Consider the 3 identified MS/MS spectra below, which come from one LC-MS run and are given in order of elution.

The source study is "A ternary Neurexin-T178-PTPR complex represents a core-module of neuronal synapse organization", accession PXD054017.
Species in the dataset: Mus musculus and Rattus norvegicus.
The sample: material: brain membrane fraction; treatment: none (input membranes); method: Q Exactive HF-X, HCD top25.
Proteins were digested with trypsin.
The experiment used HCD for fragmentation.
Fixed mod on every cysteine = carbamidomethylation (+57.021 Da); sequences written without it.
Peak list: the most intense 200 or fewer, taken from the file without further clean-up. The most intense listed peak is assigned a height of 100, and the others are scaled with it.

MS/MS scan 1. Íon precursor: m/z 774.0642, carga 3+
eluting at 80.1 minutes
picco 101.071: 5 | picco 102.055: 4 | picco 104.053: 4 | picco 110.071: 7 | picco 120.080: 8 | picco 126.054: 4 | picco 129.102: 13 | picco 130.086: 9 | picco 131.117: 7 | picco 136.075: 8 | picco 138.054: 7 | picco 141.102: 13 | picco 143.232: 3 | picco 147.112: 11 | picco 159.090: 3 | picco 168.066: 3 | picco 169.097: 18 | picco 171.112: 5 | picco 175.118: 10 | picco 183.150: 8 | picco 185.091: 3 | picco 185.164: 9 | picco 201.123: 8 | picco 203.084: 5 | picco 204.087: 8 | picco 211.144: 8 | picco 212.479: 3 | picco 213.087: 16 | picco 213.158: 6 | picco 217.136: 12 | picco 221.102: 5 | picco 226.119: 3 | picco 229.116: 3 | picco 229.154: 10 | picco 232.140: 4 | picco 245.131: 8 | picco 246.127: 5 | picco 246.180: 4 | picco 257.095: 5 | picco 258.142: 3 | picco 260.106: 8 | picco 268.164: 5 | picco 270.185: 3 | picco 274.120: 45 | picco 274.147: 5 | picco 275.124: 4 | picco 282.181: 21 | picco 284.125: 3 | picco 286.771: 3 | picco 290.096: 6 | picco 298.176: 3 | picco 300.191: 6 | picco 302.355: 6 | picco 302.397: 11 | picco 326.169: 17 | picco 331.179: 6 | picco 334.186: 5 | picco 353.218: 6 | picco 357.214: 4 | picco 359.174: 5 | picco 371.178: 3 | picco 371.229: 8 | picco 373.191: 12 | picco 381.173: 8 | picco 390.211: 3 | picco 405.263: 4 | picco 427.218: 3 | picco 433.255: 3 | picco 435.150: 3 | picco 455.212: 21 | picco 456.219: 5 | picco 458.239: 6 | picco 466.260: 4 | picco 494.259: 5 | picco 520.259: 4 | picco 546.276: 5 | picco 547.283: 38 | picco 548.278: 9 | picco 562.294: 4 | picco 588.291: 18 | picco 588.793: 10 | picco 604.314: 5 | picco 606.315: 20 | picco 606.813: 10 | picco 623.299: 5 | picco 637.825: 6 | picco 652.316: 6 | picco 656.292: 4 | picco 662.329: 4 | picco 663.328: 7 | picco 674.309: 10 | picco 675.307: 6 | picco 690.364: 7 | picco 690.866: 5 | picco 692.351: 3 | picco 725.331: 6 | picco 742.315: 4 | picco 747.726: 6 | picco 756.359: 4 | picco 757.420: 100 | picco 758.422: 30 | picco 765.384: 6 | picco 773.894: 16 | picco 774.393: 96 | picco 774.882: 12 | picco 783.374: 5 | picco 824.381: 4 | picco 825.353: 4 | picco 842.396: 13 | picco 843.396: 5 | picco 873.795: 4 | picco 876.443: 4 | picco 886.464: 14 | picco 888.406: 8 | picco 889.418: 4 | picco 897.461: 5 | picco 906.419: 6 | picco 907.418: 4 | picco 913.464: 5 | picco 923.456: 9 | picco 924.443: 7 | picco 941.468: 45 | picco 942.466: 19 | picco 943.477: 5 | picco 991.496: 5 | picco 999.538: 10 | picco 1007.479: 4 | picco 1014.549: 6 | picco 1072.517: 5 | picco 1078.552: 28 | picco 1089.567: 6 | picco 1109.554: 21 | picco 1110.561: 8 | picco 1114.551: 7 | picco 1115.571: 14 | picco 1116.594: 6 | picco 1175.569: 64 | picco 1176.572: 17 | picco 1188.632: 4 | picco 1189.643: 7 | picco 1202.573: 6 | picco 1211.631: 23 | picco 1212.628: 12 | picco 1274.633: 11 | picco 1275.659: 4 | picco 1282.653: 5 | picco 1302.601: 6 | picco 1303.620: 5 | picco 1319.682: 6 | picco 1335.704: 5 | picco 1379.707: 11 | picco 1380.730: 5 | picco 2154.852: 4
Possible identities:
#1 KDNSQTPAVPAPDLEPIPSTSR 0.99
Chemical formula: C99H162N28O36
Error: +0.1 ppm
Source protein: Multiple PDZ domain protein (Mpdz, Q8VBX6)
Species: Mus musculus
Peaks accounted for: y1 +R 175.12, y5 547.28, y5++ 274.15, y7 +PI 757.42, y8 +E 886.46, y9 +L 999.54, y10 +D 1114.55, y11 +P 1211.63, y11++ 606.32, y12 +A 1282.65, y13 +P 1379.71, y13++ 690.36, b6 674.31, b8 +PA 842.40, b9 +V 941.47, b11 +PA 1109.55, b2-H2O 226.12, b6-H2O 656.29, b8-H2O 824.38, b8-NH3 825.35, b9-H2O 923.46, b9-NH3 924.44, b11-H2O++ 546.28, b13-H2O++ 652.32, a9 913.46, internal PAV 268.16, internal APD 284.13, internal IPS 298.18, internal PDL 326.17, internal PAPD 381.17, internal PDLE 455.21, internal PAPDL 494.26, internal PAPDLE 623.30, immonium Q 101.07, immonium E 102.06, internal PDLE isotope 456.22, y5 isotope 548.28, y11++ isotope 606.81, b6 isotope 675.31, y13++ isotope 690.87, y7 isotope 758.42, b8 isotope 843.40, b9 isotope 942.47, b9 2nd isotope 943.48, b11 isotope 1110.56, y11 isotope 1212.63, y13 isotope 1380.73

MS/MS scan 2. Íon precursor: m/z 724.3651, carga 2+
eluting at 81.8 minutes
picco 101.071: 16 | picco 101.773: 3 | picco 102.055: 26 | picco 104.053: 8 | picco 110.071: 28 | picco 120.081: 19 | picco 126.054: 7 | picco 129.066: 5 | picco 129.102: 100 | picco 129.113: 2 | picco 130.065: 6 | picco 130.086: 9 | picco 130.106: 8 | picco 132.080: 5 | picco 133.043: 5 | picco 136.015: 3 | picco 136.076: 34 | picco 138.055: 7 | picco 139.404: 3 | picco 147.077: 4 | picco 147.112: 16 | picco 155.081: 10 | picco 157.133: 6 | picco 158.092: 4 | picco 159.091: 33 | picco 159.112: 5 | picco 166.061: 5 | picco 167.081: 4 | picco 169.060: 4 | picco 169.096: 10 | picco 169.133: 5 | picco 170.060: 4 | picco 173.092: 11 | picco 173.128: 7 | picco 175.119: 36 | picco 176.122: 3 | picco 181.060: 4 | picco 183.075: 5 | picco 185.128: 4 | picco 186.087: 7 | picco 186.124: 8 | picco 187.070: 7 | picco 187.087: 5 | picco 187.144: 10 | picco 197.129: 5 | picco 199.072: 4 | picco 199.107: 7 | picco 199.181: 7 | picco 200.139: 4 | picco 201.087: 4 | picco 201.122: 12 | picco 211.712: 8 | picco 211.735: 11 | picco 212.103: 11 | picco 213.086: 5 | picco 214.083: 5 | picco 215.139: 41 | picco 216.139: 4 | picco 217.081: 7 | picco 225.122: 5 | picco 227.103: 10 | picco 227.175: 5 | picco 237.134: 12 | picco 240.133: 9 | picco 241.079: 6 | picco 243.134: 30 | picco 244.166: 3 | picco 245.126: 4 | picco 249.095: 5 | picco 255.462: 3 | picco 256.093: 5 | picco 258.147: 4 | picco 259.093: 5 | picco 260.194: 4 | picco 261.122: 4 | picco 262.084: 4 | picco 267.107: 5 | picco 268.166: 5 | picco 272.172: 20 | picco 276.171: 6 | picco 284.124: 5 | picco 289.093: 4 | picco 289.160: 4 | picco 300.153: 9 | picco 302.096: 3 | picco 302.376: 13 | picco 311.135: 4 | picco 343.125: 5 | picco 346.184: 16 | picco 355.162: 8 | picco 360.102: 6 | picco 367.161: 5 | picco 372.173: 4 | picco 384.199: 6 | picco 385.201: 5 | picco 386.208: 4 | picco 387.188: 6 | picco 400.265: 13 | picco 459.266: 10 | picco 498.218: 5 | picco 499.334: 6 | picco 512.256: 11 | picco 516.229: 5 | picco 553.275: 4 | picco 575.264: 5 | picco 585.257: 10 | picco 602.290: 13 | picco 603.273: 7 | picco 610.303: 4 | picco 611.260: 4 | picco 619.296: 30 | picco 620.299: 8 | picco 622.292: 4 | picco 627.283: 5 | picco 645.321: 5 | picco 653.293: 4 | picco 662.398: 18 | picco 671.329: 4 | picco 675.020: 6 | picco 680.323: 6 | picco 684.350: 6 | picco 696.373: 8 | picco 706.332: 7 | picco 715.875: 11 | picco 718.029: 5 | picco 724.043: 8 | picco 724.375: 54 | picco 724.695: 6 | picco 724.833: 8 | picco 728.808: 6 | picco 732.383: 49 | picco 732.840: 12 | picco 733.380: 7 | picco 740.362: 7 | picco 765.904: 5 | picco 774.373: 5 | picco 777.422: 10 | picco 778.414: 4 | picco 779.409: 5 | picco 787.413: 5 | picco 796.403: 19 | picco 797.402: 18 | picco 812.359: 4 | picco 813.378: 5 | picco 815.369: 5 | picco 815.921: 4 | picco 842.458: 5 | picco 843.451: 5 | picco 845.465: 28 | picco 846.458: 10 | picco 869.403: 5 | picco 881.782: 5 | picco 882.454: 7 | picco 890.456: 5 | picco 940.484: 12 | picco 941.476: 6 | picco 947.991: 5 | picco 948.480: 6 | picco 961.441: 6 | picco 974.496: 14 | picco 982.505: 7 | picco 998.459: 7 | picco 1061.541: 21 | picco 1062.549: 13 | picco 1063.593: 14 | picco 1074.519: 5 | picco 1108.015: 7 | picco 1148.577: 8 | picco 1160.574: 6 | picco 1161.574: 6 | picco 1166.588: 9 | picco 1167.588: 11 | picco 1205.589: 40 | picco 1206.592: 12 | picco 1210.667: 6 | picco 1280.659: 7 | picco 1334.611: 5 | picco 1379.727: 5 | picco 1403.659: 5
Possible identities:
#1 LEGSSEIICLGGGR 0.99
Chemical formula: C59H102N18O22S
Error: +1.4 ppm
Peaks accounted for: y1 +R 175.12, y3 +GG 289.16, y4 +G 346.18, y5 +L 459.27, y6 +C 619.30, y7 +I 732.38, y8 +I 845.47, y9 +E 974.50, y10 +S 1061.54, y11 +S 1148.58, y12 +G 1205.59, b2 +LE 243.13, b3 +G 300.15, b4 +S 387.19, b6 +SE 603.27, y1-NH3 158.09, b2-H2O 225.12, b6-H2O 585.26, a2 215.14, a6 575.26, immonium E 102.06, immonium R 129.11, immonium C(cam) 133.04, y1 isotope 176.12, a2 isotope 216.14, y6 isotope 620.30, y7 isotope 733.38, y8 isotope 846.46, y10 isotope 1062.55, y12 isotope 1206.59

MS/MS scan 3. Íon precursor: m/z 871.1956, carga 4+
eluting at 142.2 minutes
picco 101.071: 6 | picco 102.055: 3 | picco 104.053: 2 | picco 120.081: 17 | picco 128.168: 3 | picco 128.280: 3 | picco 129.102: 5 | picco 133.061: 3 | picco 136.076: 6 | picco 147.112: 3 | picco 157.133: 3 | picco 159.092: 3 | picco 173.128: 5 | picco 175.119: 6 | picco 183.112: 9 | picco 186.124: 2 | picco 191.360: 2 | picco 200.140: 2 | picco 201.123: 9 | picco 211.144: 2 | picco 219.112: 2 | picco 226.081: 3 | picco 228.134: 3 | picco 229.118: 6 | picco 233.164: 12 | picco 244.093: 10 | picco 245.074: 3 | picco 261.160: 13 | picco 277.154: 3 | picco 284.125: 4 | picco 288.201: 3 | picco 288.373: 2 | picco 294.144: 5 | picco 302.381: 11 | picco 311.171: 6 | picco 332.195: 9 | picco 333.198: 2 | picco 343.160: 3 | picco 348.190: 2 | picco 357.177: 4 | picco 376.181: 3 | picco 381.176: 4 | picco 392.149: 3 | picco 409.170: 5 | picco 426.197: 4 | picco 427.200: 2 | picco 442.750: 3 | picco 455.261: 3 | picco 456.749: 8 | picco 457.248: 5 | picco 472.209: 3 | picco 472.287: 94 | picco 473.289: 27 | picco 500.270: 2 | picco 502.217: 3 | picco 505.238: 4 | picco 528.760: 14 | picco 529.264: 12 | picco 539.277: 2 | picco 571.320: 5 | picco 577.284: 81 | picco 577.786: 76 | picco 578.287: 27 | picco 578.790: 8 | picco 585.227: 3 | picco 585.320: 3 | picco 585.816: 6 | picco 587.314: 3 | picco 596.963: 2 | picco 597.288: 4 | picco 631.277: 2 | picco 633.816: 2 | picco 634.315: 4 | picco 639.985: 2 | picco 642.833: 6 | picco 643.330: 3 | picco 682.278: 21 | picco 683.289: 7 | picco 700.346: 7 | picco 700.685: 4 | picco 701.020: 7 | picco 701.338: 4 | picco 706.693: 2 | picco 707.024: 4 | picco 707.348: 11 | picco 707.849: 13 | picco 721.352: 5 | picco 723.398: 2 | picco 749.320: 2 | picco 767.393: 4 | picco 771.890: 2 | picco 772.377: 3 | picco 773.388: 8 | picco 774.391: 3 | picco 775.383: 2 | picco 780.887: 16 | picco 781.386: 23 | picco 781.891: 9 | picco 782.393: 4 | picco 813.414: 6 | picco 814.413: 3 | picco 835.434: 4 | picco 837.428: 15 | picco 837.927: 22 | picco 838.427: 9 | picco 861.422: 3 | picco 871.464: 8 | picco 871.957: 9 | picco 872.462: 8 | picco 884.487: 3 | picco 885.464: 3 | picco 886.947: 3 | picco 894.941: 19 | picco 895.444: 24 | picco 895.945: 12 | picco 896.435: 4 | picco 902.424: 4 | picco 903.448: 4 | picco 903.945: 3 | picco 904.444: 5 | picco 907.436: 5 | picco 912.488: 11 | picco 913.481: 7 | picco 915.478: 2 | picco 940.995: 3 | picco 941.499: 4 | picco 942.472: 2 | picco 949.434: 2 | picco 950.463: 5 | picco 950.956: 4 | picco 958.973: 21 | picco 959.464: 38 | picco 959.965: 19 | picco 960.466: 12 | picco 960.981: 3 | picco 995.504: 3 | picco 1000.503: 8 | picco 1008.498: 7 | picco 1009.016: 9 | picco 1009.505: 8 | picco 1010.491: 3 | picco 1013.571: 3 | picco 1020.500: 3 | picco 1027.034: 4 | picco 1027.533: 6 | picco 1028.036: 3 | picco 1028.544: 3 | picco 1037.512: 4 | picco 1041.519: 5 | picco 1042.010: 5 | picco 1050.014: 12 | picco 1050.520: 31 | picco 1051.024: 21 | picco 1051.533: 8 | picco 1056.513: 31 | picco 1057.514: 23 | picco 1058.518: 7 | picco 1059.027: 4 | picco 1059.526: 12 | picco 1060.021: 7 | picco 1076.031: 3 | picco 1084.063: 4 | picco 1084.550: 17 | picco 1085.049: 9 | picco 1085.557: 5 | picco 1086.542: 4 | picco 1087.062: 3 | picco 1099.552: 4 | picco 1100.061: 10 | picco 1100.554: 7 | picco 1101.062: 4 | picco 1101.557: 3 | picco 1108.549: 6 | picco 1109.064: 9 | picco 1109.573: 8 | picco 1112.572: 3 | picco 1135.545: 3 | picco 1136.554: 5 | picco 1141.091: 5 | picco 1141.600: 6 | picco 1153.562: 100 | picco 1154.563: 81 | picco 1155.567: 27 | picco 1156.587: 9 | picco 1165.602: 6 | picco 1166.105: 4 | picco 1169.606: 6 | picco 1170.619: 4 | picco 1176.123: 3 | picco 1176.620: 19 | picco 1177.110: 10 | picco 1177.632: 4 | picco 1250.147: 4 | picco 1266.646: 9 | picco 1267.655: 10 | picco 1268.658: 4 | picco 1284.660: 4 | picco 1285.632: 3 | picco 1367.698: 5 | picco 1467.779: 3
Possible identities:
#1 AKDRNDLVSGIDEFLDQVTVLPPGEWDPSIR 0.99
Chemical formula: C154H241N41O51
Error: +0.2 ppm
Peaks accounted for: y1 +R 175.12, y2 +I 288.20, y4 +PS 472.29, y5 +D 587.31, y6 +W 773.39, y7 +E 902.42, y8 +G 959.46, y10 +PP 1153.56, y10++ 577.28, y11 +L 1266.65, y11++ 633.82, y19++ 1099.55, y23++ 1285.63, b2 +AK 200.14, b5 +DRN 585.32, b6 +D 700.35, b7 +L 813.41, b8 +V 912.49, b8++ 456.75, b9++ +S 500.27, b10 +G 1056.51, b10++ 528.76, b11 +I 1169.61, b12 +D 1284.66, b12++ 642.83, b13++ +E 707.35, b14++ +F 780.89, b15++ +L 837.43, b16++ +D 894.94, b16+++ 596.96, b17++ +Q 958.97, b18++ +V 1008.50, b20++ +TV 1108.55, y4-NH3 455.26, y4-NH3++ 228.13, y10-H2O 1135.55, y10-NH3 1136.55, y16-NH3++ 896.44, b2-NH3 183.11, b8-NH3 895.44, b12-NH3 1267.66, b12-NH3++ 634.32, b14-H2O++ 771.89, b14-NH3++ 772.38, b17-NH3++ 950.46, b19-H2O++ 1050.01, b19-NH3++ 1050.52, b20-NH3++ 1100.06, b21-NH3++ 1156.59, a8 884.49, a10 1028.54, internal VT-CO 173.13, internal VT 201.12, internal LP 211.14, internal DL 229.12, internal FL-CO 233.16, internal DQ 244.09, internal DE 245.07, internal FL 261.16, internal PGE 284.13, internal NDL 343.16, internal LDQ 357.18, internal FLD 376.18, internal PPGE 381.18, internal DEF 392.15, internal PGEWD 585.23, internal PPGEWD 682.28, immonium Q 101.07, immonium E 102.06, immonium F 120.08, immonium W 159.09, b8++ isotope 457.25, y4 isotope 473.29, b10++ isotope 529.26, y10++ isotope 577.79, y10++ 2nd isotope 578.29, y10++ 3rd isotope 578.79, b16+++ isotope 597.29, b12++ isotope 643.33, internal PPGEWD isotope 683.29, b6 isotope 701.34, b13++ isotope 707.85, y6 isotope 774.39, y6 2nd isotope 775.38, b14++ isotope 781.39, b14++ 2nd isotope 781.89, b14++ 3rd isotope 782.39, b7 isotope 814.41, b15++ isotope 837.93, b15++ 2nd isotope 838.43, b8 isotope 913.48, b17-NH3++ isotope 950.96, y8 isotope 960.47, b18++ isotope 1009.02, b18++ 2nd isotope 1009.51, b19-NH3++ isotope 1051.02, b19-NH3++ 2nd isotope 1051.53, b10 isotope 1057.51, b10 2nd isotope 1058.52, b20-NH3++ isotope 1100.55, b20-NH3++ 2nd isotope 1101.06, b20-NH3++ 3rd isotope 1101.56, b20++ isotope 1109.06, b20++ 2nd isotope 1109.57, y10 isotope 1154.56, y10 2nd isotope 1155.57, b11 isotope 1170.62, b12-NH3 isotope 1268.66